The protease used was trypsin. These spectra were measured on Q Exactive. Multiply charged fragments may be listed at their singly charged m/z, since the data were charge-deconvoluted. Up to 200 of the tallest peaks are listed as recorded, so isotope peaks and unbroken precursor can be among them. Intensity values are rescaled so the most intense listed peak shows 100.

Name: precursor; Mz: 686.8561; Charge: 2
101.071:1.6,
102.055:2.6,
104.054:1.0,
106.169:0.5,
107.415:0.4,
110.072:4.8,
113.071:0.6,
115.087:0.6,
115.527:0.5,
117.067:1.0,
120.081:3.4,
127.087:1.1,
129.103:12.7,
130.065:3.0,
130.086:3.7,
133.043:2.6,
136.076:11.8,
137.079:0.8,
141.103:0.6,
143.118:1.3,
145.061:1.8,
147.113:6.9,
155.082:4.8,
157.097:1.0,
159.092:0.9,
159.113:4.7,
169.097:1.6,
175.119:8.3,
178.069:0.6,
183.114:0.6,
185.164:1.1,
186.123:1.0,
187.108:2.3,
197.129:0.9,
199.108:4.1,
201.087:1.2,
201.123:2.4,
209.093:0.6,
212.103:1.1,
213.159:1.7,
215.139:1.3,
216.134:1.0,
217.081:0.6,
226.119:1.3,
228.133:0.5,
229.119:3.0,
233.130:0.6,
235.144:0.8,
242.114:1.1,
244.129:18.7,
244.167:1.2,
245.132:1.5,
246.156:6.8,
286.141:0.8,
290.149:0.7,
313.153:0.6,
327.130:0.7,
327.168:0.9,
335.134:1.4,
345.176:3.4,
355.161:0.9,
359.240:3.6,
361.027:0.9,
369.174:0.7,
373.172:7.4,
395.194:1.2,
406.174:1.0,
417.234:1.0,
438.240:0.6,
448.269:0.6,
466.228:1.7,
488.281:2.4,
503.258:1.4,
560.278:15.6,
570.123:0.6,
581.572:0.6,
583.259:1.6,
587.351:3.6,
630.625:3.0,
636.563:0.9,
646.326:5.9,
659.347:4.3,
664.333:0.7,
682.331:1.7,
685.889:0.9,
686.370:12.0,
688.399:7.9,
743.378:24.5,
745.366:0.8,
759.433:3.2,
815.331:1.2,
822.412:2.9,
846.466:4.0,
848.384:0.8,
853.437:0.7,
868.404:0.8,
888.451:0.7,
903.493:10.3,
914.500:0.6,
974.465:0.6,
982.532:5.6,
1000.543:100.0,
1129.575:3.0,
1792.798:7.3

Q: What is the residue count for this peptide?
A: Peptide length = 14 residues.

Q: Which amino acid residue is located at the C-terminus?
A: R = arginine.

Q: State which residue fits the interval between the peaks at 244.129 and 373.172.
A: The residue mass of glutamate (E) is 129.043, which matches the gap of 129.043.

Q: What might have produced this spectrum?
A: SGVEPGSATVELAR
Probability correct: 99%

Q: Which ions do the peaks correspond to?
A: 175.119 is y1 | 246.156 is y2 | 359.240 is y3 | 488.281 is y4 | 587.351 is y5 | 759.433 is y7 | 846.466 is y8 | 903.493 is y9 | 1000.543 is y10 | 1129.575 is y11 | 145.061 is b2 | 244.129 is b3 | 373.172 is b4 | 982.532 is y10-H2O | 226.119 is b3-H2O | 355.161 is b4-H2O | 117.067 is a2 | 216.134 is a3 | 345.176 is a4 | 127.087 is PG-CO internal | 129.103 is GV-CO internal | 155.082 is PG internal | 157.097 is GV internal | 183.114 is TV-H2O internal | 201.123 is TV internal | 229.119 is VE internal | 242.114 is PGS internal | 286.141 is GVE internal | 313.153 is PGSA internal | 102.055 is imm(E) | 245.132 is b3 M+1

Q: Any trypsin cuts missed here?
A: Missed cleavages: none.